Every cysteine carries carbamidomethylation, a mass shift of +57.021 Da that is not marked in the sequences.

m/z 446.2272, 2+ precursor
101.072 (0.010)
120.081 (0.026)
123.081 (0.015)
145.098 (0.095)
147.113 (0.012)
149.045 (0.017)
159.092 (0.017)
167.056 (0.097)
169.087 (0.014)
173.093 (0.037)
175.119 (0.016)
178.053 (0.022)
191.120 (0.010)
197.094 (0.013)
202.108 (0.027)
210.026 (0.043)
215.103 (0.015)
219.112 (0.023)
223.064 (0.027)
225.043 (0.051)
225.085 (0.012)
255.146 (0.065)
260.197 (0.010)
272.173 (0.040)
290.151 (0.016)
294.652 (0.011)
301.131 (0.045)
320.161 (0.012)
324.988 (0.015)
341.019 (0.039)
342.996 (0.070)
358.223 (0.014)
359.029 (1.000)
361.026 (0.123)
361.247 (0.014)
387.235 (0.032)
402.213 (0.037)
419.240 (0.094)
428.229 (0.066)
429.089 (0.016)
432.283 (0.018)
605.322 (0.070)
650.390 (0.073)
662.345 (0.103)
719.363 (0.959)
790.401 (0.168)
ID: TAGGWFPR
Posterior probability: 0.99
PTMs: none
Molecular formula: C42H58N12O10
Precursor error: -0.0 ppm
Share of listed intensity explained: 48%
Protein match: Alpha-1,3/1,6-mannosyltransferase ALG2 (CHLRE_02g095147v5, A0A2K3E1V4)
Position in protein: 64-71
Organism: Chlamydomonas reinhardtii
Observed mass: 890.440 Da
Residues whose order the peaks leave open: none
Peak assignments:
719.363	y6
790.401	y7
662.345	y5
145.098	a2
419.240	y3
605.322	y4
255.146	y2-NH3
301.131	int. GGW
272.173	y2
173.093	b2
402.213	y3-NH3
120.081	imm(F)
159.092	imm(W)
175.119	y1
294.652	y4-NH3^2

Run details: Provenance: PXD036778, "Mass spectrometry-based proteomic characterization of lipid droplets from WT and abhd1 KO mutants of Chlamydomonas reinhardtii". The sample was taken from Chlamydomonas reinhardtii. Lipid droplets isolated by sucrose gradient flotation from French-press lysed N-starved cells, detergent and salt washed, trypsin digested, nanoLC-MS/MS on Q Exactive HF, label-free. The sample: material: isolated lipid droplets; treatment: nitrogen starvation; genotype: wild type. The peptides come from proteins digested with trypsin. Mass spectrometer used: Q Exactive HF.